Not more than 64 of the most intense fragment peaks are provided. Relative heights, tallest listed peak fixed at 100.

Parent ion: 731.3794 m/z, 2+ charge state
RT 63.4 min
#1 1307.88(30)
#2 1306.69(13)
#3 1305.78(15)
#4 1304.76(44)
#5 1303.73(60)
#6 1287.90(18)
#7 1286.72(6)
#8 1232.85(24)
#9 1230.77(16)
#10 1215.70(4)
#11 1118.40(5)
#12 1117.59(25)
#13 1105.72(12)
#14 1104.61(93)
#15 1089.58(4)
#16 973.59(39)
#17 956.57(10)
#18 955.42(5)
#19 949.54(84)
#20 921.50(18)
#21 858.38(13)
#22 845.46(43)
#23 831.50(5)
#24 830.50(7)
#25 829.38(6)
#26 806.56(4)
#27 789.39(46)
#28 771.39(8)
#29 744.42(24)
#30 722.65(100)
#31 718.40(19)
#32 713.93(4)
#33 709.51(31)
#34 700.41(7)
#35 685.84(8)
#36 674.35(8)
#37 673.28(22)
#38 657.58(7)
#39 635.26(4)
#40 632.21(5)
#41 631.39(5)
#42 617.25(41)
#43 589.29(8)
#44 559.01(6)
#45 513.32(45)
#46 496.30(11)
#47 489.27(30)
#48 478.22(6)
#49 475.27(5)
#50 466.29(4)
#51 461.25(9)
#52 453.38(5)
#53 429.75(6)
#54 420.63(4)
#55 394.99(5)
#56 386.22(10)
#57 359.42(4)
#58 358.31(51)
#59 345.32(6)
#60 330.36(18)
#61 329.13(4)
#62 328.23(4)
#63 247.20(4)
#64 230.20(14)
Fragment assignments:
- 345.32: y3 +LGR
- 513.32: y5 +PA
- 673.28: y6 +C(+57.02)
- 744.42: y7 +A
- 845.46: y8 +T
- 973.59: y9 +Q
- 1104.61: y10 +M
- 358.31: b1 +(+229.16)-Q
- 489.27: b2 +M
- 617.25: b3 +Q
- 718.40: b4 +T
- 789.39: b5 +A
- 949.54: b6 +C(+57.02)
- 1117.59: b8 +PA
- 1230.77: b9 +L
- 328.23: y3-NH3
- 496.30: y5-NH3
- 955.42: y9-H2O
- 956.57: y9-NH3
- 700.41: b4-H2O
- 771.39: b5-H2O
- 330.36: a1
- 461.25: a2
- 589.29: a3
- 921.50: a6
- 1089.58: a8
- 722.65: precursor-H2O^2
- 359.42: b1 iso1
- 674.35: y6 iso1
- 1105.72: y10 iso1
- 1118.40: b8 iso1
Peptide: (+229.16)-QMQTAC(+57.02)PALGR
Chance of being right: 0.99
Other contenders: nothing close
PTMs: a TMT 6/10/11-plex tag on the N-terminus and carbamidomethylation on C6
Matched intensity: 68%
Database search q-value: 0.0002
From protein: 2-methoxy-6-polyprenyl-1,4-benzoquinol methylase, mitochondrial (PAPYR_10010, A0ABQ8U9K7)
Location: 162-172
Species: Paratrimastix pyriformis
Order taken from the database: P7-A8, G10-R11

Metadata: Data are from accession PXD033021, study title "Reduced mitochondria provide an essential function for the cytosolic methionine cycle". Taxonomy: Paratrimastix pyriformis. Experimental condition: material: cells; tmt channels: differential centrifugation subcellular fractions (LOPIT). Digested with trypsin. These are CID spectra acquired on Orbitrap Fusion. MS2 resolution: low (0.5 m/z tolerance).